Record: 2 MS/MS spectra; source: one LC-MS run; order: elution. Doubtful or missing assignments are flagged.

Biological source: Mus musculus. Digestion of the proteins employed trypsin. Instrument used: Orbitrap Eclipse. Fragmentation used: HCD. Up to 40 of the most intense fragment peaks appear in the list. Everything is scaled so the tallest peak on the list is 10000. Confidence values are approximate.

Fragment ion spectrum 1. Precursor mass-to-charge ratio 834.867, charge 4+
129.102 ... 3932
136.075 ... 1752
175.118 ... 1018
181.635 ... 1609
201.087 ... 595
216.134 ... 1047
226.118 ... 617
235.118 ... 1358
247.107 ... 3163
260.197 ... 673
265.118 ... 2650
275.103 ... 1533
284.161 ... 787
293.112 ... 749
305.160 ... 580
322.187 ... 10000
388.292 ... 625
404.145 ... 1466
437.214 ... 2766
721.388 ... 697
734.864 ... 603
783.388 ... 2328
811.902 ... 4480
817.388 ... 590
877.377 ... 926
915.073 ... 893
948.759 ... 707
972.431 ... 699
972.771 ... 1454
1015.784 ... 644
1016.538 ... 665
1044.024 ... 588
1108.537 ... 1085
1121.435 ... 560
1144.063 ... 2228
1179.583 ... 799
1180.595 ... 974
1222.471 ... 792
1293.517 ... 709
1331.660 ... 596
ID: EYEATLEEC(cam)C(cam)AKD(cam)DPHAC(cam)YSTVFDKLK
Probability: 10%
Close rivals: EYEATLEEC(cam)C(cam)AKDD(cam)PHAC(cam)YSTVFDKLK 10%; EYEATLE(cam)EC(cam)C(cam)AKDDPHAC(cam)YSTVFDKLK 5%; EYEATLEE(cam)C(cam)C(cam)AKDDPHAC(cam)YSTVFDKLK 5%
The doubt is over which residue is modified.
Peaks accounted for (top candidate):
129.102,y1-18
136.075,immonium Y
260.197,y2
265.118,a2
275.103,b2-18
293.112,b2
388.292,y3
404.145,b3-18
734.864,y12^2+
783.388,y13^2+
877.377,y21^3+
915.073,y22^3+
948.759,y23^3+
972.431,y24^3+
972.771,y24^3+ isotope
1331.660,y11

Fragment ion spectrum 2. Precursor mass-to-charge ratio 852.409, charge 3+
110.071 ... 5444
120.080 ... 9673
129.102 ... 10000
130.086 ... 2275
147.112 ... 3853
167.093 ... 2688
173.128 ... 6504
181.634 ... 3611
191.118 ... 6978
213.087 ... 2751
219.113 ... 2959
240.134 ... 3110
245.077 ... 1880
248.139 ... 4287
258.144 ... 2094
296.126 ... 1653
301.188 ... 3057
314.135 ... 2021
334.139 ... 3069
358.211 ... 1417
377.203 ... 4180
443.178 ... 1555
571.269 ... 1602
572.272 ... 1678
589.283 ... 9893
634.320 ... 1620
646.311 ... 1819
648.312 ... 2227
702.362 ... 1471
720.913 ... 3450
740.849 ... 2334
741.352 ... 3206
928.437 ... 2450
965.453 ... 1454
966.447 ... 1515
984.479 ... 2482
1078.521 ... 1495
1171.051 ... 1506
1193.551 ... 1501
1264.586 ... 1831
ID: AFDEKLFTFH(cam)ADIC(cam)TLPDTEK
Probability: 15%
Close rivals: AFDEKLFTFHAD(cam)IC(cam)TLPDTEK 10%; AFDE(cam)KLFTFHADIC(cam)TLPDTEK 10%
The doubt is over which residue is modified.
Peaks accounted for (top candidate):
110.071,immonium H
120.080,immonium F
129.102,y1-18
130.086,y1-17
147.112,y1
191.118,a2
213.087,internal-PD
219.113,b2
245.077,internal-DE
258.144,y2-18
296.126,internal-PDT-18
314.135,internal-PDT
334.139,b3
377.203,y3
443.178,internal-PDTE
571.269,y5-18
589.283,y5
702.362,y6